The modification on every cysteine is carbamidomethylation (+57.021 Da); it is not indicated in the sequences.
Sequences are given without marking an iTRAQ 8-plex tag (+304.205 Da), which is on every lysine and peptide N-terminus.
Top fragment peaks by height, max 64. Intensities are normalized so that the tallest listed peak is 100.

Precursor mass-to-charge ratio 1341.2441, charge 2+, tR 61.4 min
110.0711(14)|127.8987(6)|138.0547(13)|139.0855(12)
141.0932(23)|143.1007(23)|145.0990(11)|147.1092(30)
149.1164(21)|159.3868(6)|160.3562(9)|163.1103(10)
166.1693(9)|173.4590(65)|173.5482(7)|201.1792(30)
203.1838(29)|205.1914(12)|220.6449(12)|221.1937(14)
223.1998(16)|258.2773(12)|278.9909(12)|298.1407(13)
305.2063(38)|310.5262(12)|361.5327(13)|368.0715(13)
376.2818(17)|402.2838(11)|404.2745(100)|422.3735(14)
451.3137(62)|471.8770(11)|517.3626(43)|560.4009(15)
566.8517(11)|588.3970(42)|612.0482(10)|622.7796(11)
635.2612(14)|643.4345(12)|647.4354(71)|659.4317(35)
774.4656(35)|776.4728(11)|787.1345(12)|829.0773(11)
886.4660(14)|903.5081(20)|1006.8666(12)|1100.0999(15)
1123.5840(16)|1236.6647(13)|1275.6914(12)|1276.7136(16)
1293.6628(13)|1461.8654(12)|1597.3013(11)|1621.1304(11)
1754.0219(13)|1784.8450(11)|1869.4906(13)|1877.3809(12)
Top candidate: VLAAN[+0.9840]EYGIGLPAETTEPVK 0.99
Molecular formula: C107[13C]14H197N27[15N]2O38; Theoretical neutral mass: 2680.4785 Da; Precursor error: -1.8 ppm; Explained intensity: 41%; Backbone bonds with an ion: 12 of 19; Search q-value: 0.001
Assigned peaks:
- 404.2745: b1
- 647.4354: y3
- 451.3137: y1
- 517.3626: b2
- 588.3970: b3
- 659.4317: b4
- 774.4656: b5
- 903.5081: b6
- 376.2818: a1
- 1123.5840: b8
- 560.4009: a3
- 886.4660: b6-NH3
- 1236.6647: b9
- 1275.6914: y9
- 776.4728: y4

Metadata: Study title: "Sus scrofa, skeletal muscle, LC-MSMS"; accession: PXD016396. The sample was obtained from Sus scrofa domesticus. The sample: run type: fraction series; strain: Duroc x Landrace x Large White crossbred; material: longissimus dorsi skeletal muscle; multiplexed diets: control (1.31% lysine), lysine deficiency (0.83% lysine), lysine rescue, pooled reference; fraction: 12. The digestion used trypsin. Tandem mass spectra were obtained on Orbitrap Fusion by means of HCD fragmentation.